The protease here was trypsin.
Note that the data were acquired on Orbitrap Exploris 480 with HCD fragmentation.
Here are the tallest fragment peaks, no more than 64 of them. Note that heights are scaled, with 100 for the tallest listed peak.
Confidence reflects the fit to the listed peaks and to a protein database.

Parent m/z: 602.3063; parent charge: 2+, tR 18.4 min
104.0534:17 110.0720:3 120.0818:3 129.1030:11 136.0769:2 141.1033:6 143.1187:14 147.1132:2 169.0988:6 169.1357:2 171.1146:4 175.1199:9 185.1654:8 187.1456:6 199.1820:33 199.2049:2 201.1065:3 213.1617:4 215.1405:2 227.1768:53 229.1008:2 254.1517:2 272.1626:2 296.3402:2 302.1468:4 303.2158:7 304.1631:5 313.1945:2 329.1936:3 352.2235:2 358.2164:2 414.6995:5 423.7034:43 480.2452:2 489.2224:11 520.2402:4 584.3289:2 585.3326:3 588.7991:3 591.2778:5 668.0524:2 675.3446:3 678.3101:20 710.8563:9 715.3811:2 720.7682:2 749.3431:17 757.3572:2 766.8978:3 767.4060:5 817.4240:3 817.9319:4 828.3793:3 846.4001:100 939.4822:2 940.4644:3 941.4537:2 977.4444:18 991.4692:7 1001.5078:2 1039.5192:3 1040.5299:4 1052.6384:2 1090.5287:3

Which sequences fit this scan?
LLMPASASEER (confidence 90%)

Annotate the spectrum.
104.05 immonium M, 141.10 internal PA-CO, 169.10 internal PA, 175.12 y1, 199.18 a2, 201.11 internal MP-CO, 227.18 b2, 229.10 internal MP, 304.16 y2, 358.22 b3, 414.70 y8-H2O(2+), 423.70 y8(2+), 489.22 y9(2+), 520.24 y4, 591.28 y5, 678.31 y6, 749.34 y7, 828.38 y8-H2O, 846.40 y8, 977.44 y9, 1090.53 y10

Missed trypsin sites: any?
No missed sites.

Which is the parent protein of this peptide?
cysteine synthase (C3Y92_06805, A0A4P6HZV0, Solidesulfovibrio carbinolicus), residues 91 to 101.

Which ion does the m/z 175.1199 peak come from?
m/z 175.1199 = y1; the last residue (R), charge 1+.

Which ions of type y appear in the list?
y1, y2, y4, y5, y6, y7, y8, y9 and y10.